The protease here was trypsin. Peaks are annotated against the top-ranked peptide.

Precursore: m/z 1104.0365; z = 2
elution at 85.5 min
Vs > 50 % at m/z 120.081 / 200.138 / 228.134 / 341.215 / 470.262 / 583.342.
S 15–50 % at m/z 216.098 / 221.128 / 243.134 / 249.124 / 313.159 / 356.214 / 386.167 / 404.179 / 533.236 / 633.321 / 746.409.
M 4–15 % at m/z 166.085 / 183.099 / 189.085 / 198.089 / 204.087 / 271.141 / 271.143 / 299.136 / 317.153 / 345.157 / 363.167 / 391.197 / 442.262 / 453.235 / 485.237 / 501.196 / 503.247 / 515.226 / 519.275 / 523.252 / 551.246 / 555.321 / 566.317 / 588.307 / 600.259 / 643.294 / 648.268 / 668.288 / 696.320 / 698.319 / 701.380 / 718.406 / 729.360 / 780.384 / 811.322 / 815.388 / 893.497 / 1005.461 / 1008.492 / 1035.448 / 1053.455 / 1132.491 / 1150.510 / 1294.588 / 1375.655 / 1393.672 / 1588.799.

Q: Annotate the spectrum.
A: F immonium at 120.081, y1 at 166.085, int(ST) at 189.085, a2 at 200.138, int(TN) at 216.098, int(TF-28) at 221.128, b2 at 228.134, int(IE) at 243.134, int(TF) at 249.124, int(GNV) at 271.141, y2 at 313.159, b3 at 341.215, int(IIE) at 356.214, int(NTF) at 363.167, int(STNT) at 404.179, a4 at 442.262, b4-17 at 453.235, b4 at 470.262, int(IELY) at 519.275, b5-17 at 566.317, b5 at 583.342, y6-18 at 698.319, a6 at 718.406, b6 at 746.409, y7 at 815.388, b8 at 1008.492, b12-17 at 1375.655

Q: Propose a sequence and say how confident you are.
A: NIIELYFDNGNVVSTNTFF (confident)

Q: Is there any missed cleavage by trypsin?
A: None present.

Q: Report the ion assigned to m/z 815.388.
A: The ion observed at m/z 815.388 is y7. It represents the last 7 residues (VSTNTFF), charge 1+.

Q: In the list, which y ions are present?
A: y1, y2 and y7.